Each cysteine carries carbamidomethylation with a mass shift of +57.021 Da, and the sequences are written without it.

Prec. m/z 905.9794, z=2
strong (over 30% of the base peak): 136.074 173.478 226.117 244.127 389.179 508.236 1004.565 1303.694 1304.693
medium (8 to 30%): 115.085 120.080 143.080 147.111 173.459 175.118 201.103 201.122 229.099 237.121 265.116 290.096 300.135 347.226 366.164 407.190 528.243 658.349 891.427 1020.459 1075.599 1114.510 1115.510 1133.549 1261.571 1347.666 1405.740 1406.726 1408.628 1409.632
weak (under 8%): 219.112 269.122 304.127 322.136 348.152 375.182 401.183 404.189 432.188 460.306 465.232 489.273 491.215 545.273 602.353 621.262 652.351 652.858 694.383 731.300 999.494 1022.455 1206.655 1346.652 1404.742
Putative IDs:
1. (carb)-VTYTPMAPGNYLISIK: probable
Modifications: carbamylation on the N-terminus | Precursor mass error: +5.9 ppm | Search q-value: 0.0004 | Measured neutral mass: 1809.944 Da | Residues whose order the peaks leave open: P8-L12, S14-I15
What each peak is: {"y1 +K": 147.111, "y3 +SI": 347.226, "y4 +I": 460.306, "y9": 1004.565, "y10 +A": 1075.599, "y11 +M": 1206.655, "y12 +P": 1303.694, "y12^2": 652.351, "y13 +T": 1404.742, "b1 +(carb)-V": 143.080, "b2 +T": 244.127, "b3 +Y": 407.190, "b4 +T": 508.236, "b2-H2O": 226.117, "b3-H2O": 389.179, "a1": 115.085, "internal PM-CO": 201.103, "internal IS": 201.122, "internal PM": 229.099, "internal TY-CO": 237.121, "internal TY": 265.116, "internal PGN": 269.122, "internal PMA": 300.135, "internal TYT-H2O": 348.152, "internal TYT": 366.164, "internal TPMA": 401.183, "internal PGNYLI": 658.349, "imm(Y)": 136.074, "y12^2 iso1": 652.858, "y12 iso1": 1304.693}

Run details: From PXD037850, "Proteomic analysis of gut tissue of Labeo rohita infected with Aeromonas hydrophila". In terms of species, the sample is from Labeo rohita. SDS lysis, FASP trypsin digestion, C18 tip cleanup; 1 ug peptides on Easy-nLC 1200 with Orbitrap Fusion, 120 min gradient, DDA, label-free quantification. Peptides were generated by digestion with trypsin. The measurements used Orbitrap Fusion as the mass spectrometer and HCD for fragmentation.